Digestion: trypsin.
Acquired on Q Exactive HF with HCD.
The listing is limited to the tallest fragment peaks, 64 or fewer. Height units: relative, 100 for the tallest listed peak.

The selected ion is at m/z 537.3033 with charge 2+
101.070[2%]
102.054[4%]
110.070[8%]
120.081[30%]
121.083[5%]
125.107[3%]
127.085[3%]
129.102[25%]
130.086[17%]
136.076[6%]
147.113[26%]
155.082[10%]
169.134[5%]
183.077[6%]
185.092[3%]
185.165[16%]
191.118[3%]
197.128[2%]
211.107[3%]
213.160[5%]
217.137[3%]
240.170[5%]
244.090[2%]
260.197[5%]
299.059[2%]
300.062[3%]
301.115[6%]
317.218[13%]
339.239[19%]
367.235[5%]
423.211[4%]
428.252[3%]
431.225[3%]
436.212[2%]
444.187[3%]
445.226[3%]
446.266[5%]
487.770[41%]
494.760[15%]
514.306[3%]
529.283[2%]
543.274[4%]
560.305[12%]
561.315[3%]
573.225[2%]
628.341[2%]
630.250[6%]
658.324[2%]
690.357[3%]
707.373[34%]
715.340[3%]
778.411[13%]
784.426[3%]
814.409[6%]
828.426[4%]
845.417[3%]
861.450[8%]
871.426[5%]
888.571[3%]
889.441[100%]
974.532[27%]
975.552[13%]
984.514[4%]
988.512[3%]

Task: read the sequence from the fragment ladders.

The neutral mass of the precursor (m/z 537.3033, 2+) is 1072.592 Da.

y series, C-terminal end first, starting from the mass of water plus a proton (19.018):
y1 147.113: +128.095 = K
y2 260.197: +113.084 = L/I
y3 317.218: +57.021 = G
y4 446.266: +129.048 = E
y5 560.305: +114.039 = N
y6 707.373: +147.068 = F
y7 778.411: +71.038 = A
y8 861.450: +83.039 = T(-18.01)
y9 974.532: +113.082 = L/I
Between the last y ion and the whole peptide (MH+): 99.07 = V

b ions read from the N-terminal end; the starting point is a proton (1.007):
b2 213.160: +212.153 = possibly L/I + V
b4 367.235: +154.075 = possibly G + P
b5 514.306: +147.071 = F
b6 628.341: +114.035 = N
b? 814.409: +186.068 = possibly W, or A + D, or E + G
The whole peptide (MH+ - H2O) lies 241.18 above the last b ion, matching possibly K + L/I

The peptide matched here is VIT(-h2o)AFNEGLK; its mass is calculated as 1072.592 Da. Note that the steps do not separate L from I.

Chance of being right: 90%
Marked peaks:
mz,ion
147.113,y1 +K
260.197,y2 +L
317.218,y3 +G
446.266,y4 +E
560.305,y5 +N
707.373,y6 +F
778.411,y7 +A
861.450,y8 +T(-h2o)
431.225,y8++
974.532,y9 +I
487.770,y9++
213.160,b2 +VI
367.235,b4 +T(-h2o)A
514.306,b5 +F
628.341,b6 +N
814.409,b8 +EG
129.102,y1-H2O
130.086,y1-NH3
428.252,y4-H2O
543.274,y5-NH3
185.165,a2
339.239,a4
127.085,int T(-h2o)A-CO
155.082,int T(-h2o)A
169.134,int IT(-h2o)-CO
197.128,int IT(-h2o)
301.115,int NEG
102.054,immonium E
120.081,immonium F
121.083,immonium F isotope